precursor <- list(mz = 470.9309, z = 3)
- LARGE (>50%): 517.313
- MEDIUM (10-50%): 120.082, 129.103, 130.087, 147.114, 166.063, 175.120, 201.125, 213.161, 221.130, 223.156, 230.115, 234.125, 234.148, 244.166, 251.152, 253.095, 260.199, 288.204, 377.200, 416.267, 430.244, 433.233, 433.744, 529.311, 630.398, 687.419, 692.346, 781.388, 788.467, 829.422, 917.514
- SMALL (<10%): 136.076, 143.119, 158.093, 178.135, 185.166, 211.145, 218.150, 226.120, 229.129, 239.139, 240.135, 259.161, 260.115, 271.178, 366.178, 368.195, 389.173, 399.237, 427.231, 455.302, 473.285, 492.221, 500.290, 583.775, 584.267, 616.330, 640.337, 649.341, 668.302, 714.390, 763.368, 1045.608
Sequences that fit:
* LHDKETGITQLR, probability 99%
Modifications: none
Calculated mass: 1409.7627 Da
Matched intensity: 46%
Stretches of unproven order: none
Assignments: y1 175.12; y2 288.20; y3 416.27; y4 517.31; y4²⁺ 259.16; y5 630.40; y6 687.42; y7 788.47; y8 917.51; y9 1045.61; y11³⁺ 433.23; b2 251.15; b3 366.18; b7 781.39; y1-NH3 158.09; y2-NH3 271.18; y3-NH3 399.24; y4-NH3 500.29; a2 223.16; internal TQ 230.12; internal HD 253.10

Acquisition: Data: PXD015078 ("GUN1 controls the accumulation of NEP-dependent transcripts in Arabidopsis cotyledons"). The specimen is from Arabidopsis thaliana. Experimental condition: strain: Col-0; genotype: wild type; material: seedlings (cotyledons); treatment: lincomycin; time: 6 days after sowing; extract: soluble protein fraction. Proteins were subjected to digestion with trypsin. Measured on Q Exactive.